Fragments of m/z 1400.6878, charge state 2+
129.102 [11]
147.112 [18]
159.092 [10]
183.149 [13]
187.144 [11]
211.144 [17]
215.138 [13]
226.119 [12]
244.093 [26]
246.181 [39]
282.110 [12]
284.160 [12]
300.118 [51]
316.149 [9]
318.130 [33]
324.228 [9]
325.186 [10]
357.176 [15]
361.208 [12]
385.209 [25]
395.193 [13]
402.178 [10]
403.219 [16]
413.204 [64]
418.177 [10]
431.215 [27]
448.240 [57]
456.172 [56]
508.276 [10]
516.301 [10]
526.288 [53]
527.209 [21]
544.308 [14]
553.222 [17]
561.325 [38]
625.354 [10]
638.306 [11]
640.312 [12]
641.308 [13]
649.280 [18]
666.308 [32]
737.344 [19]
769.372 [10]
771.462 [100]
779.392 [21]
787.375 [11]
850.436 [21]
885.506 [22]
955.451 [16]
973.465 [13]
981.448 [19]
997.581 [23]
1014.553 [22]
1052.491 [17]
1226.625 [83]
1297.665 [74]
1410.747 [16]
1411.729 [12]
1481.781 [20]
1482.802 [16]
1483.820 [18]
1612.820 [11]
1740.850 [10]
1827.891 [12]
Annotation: 147.112 [y1 +K]; 246.181 [y2 +V]; 361.208 [y3 +D]; 448.240 [y4 +S]; 561.325 [y5 +I]; 771.462 [y7 +PI]; 885.506 [y8 +N]; 1014.553 [y9 +E]; 1226.625 [y11 +PD]; 1297.665 [y12 +A]; 1410.747 [y13 +I]; 1481.781 [y14 +A]; 1612.820 [y15 +M]; 1827.891 [y18 +SGA]; 318.130 [b3 +EST]; 431.215 [b4 +L]; 787.375 [b7 +IDQ]; 973.465 [b8 +W]; 129.102 [y1-H2O]; 300.118 [b3-H2O]; 413.204 [b4-H2O]; 526.288 [b5-H2O]; 641.308 [b6-H2O]; 769.372 [b7-H2O]; 955.451 [b8-H2O]; 403.219 [a4]; 183.149 [int(PI-CO)]; 187.144 [int(TL-CO)]; 211.144 [int(PI)]; 215.138 [int(TL)]; 244.093 [int(DQ)]; 316.149 [int(ISD)]; 324.228 [int(PII)]; 325.186 [int(NPI)]; 357.176 [int(IDQ)]; 402.178 [int(QWS)]; 456.172 [int(PDEN)]; 553.222 [int(PDENP)]; 625.354 [int(PIISDV)]; 666.308 [int(PDENPI)]; 159.092 [imm W]
Assignment: ESTLIDQWSGAMAIAPDENPIISDVK
Confidence: 99%
Precursor error: -0.9 ppm
From protein: Exported amino acid deaminase (PMI2149, B4F1F9)
Residues: 400-425
Precursor neutral mass: 2799.361 Da
Order not fixed by the main ion series: E1-T3, I5-Q7, S9-A11, P16-D17, P20-I21

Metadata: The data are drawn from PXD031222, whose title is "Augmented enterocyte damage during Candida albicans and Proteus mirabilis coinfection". Organisms in this study: Candida albicans and Proteus mirabilis HI4320. Sample details: strain: HI4320; medium: KBM cell culture medium; treatment: none (unconditioned medium); time: 5 h. For digestion, trypsin was used. The spectra were recorded on Q Exactive HF.